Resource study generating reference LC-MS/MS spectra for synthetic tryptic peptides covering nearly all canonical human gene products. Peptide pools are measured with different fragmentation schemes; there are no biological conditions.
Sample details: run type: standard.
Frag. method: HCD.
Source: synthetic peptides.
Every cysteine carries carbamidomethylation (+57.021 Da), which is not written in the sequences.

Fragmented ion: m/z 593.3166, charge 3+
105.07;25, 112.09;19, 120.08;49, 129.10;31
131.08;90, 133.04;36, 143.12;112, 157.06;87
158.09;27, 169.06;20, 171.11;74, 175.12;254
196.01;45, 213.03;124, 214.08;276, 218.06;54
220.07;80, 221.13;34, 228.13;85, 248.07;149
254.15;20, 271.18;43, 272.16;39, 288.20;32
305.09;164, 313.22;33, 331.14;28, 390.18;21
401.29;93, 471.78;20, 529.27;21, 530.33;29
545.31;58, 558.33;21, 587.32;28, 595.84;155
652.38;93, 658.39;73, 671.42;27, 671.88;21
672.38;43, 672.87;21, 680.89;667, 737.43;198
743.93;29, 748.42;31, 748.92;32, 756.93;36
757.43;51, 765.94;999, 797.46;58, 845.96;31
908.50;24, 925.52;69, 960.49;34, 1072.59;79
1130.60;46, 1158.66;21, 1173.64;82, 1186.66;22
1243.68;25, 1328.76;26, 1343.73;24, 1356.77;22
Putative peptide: SCGLGLTFQRQELLR
Estimated confidence: 99%
PTMs: only the fixed ones; Bonds covered: 13 of 14
Peak annotations:
112.09: immonium R-NH3
120.08: immonium F
133.04: immonium C(cam)
143.12: internal GL-CO
158.09: y1-NH3
171.11: internal GL
175.12: y1
218.06: internal CG
220.07: a2
228.13: internal GLG
248.07: b2
254.15: internal GLT-H2O
271.18: y2-NH3
272.16: internal GLT
288.20: y2
305.09: b3
331.14: internal CGL
401.29: y3
471.78: y7++
530.33: y4
545.31: y8++
595.84: y9++
652.38: y10++
658.39: y5
671.88: y11-H2O++
672.38: y11-NH3++
680.89: y11++
737.43: y12++
756.93: y13-H2O++
757.43: y13-NH3++
765.94: y13++
797.46: y6-NH3
845.96: y14++
925.52: y7-NH3
1072.59: y8-NH3
1173.64: y9-NH3
1343.73: y11-NH3